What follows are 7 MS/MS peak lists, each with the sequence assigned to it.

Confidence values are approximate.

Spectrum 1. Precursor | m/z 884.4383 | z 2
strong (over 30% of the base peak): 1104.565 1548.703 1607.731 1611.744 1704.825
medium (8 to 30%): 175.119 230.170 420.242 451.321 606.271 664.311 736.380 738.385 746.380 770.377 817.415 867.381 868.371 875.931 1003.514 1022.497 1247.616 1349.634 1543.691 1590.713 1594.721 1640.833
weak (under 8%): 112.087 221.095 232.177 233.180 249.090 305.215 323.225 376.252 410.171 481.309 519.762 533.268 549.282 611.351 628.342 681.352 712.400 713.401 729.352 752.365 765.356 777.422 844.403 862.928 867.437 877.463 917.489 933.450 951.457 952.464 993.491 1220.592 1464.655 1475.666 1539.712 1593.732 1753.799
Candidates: {"(+304.21)-DEDTSVAPATQSSR": "99%"}
PTMs: a TMTpro tag on the N-terminus | Error: +0.7 ppm | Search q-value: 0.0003 | Stretches of unproven order: S5-V6, P8-S13
Explained peaks: 1104.565 y11, 1022.497 b7, 664.311 b3, 817.415 y8, 420.242 b1, 746.380 y7, 175.119 y1, 875.931 precursor-NH3²⁺, 1003.514 y10, 305.215 whole tag, 951.457 b6, 729.352 y7-NH3, 933.450 b6-H2O, 765.356 b4, 549.282 b2, 112.087 immonium R-NH3

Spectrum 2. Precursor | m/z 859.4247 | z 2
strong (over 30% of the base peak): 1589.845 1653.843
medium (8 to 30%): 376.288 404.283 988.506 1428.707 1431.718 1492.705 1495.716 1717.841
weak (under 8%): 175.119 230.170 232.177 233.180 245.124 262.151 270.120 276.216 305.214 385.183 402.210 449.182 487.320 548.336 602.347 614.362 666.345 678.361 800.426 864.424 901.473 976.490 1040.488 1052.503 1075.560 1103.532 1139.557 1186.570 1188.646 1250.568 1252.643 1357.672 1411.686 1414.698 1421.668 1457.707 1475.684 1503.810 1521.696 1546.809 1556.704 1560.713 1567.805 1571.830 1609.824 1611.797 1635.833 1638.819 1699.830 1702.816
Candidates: {"(+304.21)-VM(+15.99)DSTGEVIGM(+15.99)SR": "90%"}
PTMs: a TMTpro tag on the N-terminus, oxidation on M2 and oxidation on M11 | Error: +0.1 ppm | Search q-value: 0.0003 | Stretches of unproven order: M2-D3, S4-T5, G6-E7, G10-M11
Explained peaks: 1717.841 precursor, 376.288 a1, 988.506 y10-CH4SO, 404.283 b1, 602.347 b3-CH4SO, 1052.503 y10, 1250.568 y12-CH4SO, 175.119 y1, 305.214 whole tag, 1040.488 b7, 666.345 b3, 976.490 b7-CH4SO, 245.124 y2-NH3, 1139.557 b8, 1103.532 y11-CH4SO, 1075.560 b8-CH4SO, 614.362 y6-CH4SO, 864.424 y8, 262.151 y2, 800.426 y8-CH4SO, 1188.646 b9-CH4SO, 402.210 y4-CH4SO, 1252.643 b9, 901.473 y9-CH4SO, 678.361 y6, 487.320 b2-CH4SO, 449.182 y4-NH3

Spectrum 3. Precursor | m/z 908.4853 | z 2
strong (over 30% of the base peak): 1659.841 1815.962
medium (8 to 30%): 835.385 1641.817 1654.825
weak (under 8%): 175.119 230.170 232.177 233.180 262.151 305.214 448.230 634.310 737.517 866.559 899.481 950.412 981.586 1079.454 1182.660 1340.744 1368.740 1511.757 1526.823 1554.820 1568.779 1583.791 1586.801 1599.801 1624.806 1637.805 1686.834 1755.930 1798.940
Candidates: {"(+304.21)-K(+304.21)EDSNWWSR": "99%"}
PTMs: a TMTpro tag on the N-terminus and a TMTpro tag on K1 | Error: -0.0 ppm | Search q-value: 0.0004 | Stretches of unproven order: S4-N5
Explained peaks: 1815.962 precursor, 835.385 y6, 981.586 b3, 175.119 y1, 950.412 y7, 1368.740 b6, 1182.660 b5, 899.481 precursor-H2O²⁺, 1340.744 a6, 737.517 b1, 1554.820 b7, 1079.454 y8, 305.214 whole tag, 634.310 y4, 448.230 y3, 1526.823 a7, 262.151 y2, 866.559 b2

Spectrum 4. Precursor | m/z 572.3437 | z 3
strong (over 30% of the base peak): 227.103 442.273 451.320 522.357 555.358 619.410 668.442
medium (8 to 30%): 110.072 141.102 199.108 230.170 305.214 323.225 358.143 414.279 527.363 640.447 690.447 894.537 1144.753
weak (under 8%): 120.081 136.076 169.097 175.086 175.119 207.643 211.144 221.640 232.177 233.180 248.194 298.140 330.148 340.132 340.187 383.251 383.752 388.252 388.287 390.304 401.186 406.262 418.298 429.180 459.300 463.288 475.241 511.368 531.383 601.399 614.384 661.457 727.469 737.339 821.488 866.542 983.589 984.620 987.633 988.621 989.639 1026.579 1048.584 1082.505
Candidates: {"(+304.21)-HLLPEMAPAK(+304.21)": "99%"}
PTMs: a TMTpro tag on the N-terminus and a TMTpro tag on K10 | Error: -0.2 ppm | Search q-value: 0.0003 | Stretches of unproven order: none
Explained peaks: 619.410 y3, 668.442 b3, 555.358 b2, 442.273 b1, 227.103 int(PE), 451.320 y1, 522.357 y2, 358.143 int(PEM), 894.537 b5, 199.108 int(PE-CO), 640.447 a3, 110.072 immonium H, 690.447 y4, 527.363 a2, 414.279 a1, 305.214 whole tag, 141.102 int(AP-CO), 429.180 int(PEMA), 221.640 b1²⁺, 866.542 a5, 169.097 int(AP), 821.488 y5, 340.187 int(LPE), 383.251 b4²⁺, 211.144 int(LP), 340.132 int(PEM-H2O), 601.399 y3-H2O

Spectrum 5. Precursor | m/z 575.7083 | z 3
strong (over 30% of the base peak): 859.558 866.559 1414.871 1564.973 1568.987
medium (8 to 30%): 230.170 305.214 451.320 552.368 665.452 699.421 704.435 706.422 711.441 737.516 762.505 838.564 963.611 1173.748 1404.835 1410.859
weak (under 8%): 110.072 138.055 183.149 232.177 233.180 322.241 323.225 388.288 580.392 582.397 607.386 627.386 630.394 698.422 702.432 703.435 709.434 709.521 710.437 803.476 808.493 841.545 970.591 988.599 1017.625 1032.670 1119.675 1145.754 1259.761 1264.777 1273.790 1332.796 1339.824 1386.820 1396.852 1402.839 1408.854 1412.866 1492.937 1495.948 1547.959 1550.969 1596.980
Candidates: {"(+304.21)-K(+304.21)EPPLTK(+304.21)": "99%"}
PTMs: a TMTpro tag on the N-terminus, a TMTpro tag on K1 and a TMTpro tag on K7 | Error: +0.7 ppm | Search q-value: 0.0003 | Stretches of unproven order: none
Explained peaks: 859.558 y5, 866.559 b2, 762.505 y4, 552.368 y2, 737.516 b1, 838.564 a2, 451.320 y1, 963.611 b3, 305.214 whole tag, 1173.748 b5, 665.452 y3, 970.591 y6-H2O, 1145.754 a5, 988.599 y6, 709.521 a1, 841.545 y5-H2O

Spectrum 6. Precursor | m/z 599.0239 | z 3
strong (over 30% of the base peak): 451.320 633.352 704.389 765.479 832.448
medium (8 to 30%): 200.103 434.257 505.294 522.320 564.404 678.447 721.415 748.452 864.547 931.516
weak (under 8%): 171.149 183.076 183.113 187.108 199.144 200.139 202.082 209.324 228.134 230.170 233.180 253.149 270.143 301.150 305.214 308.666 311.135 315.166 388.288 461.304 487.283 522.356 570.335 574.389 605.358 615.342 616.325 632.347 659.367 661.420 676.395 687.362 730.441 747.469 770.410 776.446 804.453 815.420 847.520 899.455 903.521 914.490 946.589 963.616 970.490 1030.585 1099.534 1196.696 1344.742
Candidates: {"(+304.21)-EAQAQVVSNLK(+304.21)": "99%"}
PTMs: a TMTpro tag on the N-terminus and a TMTpro tag on K11 | Error: +0.1 ppm | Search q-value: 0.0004 | Stretches of unproven order: none
Explained peaks: 633.352 b3, 832.448 b5, 704.389 b4, 451.320 y1, 765.479 y4, 931.516 b6, 505.294 b2, 200.103 int(AQ), 564.404 y2, 434.257 b1, 678.447 y3, 864.547 y5, 748.452 y4-NH3, 605.358 a3, 305.214 whole tag, 804.453 a5, 202.082 int(SN), 847.520 y5-NH3, 687.362 b4-NH3, 200.139 int(QV-CO), 661.420 y3-NH3, 171.149 int(VV-CO), 903.521 a6, 676.395 a4, 1030.585 b7, 487.283 b2-H2O, 963.616 y6, 187.108 int(VS), 228.134 int(QV), 815.420 b5-NH3, 199.144 int(VV), 315.166 int(SNL), 946.589 y6-NH3, 301.150 int(VSN), 616.325 b3-NH3, 615.342 b3-H2O, 747.469 y4-H2O, 914.490 b6-NH3, 1344.742 b10

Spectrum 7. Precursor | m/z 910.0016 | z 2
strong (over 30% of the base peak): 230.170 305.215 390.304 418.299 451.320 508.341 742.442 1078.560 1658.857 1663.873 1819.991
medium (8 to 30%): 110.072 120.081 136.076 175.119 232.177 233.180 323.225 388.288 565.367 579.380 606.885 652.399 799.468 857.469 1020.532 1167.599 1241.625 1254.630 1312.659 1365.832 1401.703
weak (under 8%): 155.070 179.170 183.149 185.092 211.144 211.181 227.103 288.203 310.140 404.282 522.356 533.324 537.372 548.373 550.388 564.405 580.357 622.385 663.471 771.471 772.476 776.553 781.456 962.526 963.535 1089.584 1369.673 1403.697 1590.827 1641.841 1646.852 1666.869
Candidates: {"(+304.21)-LFSFYDYAGK(+304.21)": "99%"}
PTMs: a TMTpro tag on the N-terminus and a TMTpro tag on K10 | Error: +2.0 ppm | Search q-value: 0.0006 | Stretches of unproven order: none
Explained peaks: 418.299 b1, 451.320 y1, 305.215 whole tag, 742.442 y4, 508.341 y2, 390.304 a1, 565.367 b2, 652.399 b3, 579.380 y3, 1020.532 y6, 120.081 immonium F, 857.469 y5, 799.468 b4, 136.076 immonium Y, 1254.630 y8, 1401.703 y9, 1167.599 y7, 781.456 b4-H2O, 537.372 a2, 962.526 b5, 771.471 a4

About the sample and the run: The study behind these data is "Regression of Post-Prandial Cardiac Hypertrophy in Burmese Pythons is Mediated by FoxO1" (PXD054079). The material is from Python bivittatus. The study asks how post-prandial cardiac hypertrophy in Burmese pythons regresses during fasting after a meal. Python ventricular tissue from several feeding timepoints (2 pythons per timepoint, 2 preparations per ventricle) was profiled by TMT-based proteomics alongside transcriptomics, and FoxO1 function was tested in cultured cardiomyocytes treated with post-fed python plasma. The protease here was trypsin. These spectra were measured on Q Exactive HF-X. Processing: isotope clusters collapsed and converted to charge 1; other peaks left as measured.